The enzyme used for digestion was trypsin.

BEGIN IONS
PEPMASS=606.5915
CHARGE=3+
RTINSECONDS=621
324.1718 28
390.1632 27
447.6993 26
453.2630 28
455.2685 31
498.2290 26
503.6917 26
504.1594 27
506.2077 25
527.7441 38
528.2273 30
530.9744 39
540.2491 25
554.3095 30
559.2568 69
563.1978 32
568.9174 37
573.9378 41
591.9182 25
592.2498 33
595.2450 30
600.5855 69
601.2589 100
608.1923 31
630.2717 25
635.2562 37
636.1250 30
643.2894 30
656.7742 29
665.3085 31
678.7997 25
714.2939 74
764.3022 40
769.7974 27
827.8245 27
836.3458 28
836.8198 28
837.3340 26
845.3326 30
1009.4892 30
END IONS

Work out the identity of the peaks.
390.16 b6-H2O^2+, 453.26 b4, 506.21 y4, 527.74 b8^2+, 554.31 b5, 573.94 precursor-H3PO4^3+, 592.25 b9^2+, 600.59 precursor-H2O^3+, 635.26 y5, 656.77 b10^2+, 714.29 b11^2+, 764.30 y6, 769.80 b12-H2O^2+, 827.82 b13-NH3^2+, 836.35 b13^2+

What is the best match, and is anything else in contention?
RAPQTY(ph)EKEEDEDK
Reliability: 99%

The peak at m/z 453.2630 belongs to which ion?
m/z 453.2630 = b4; the first 4 residues (RAPQ), charge 1+.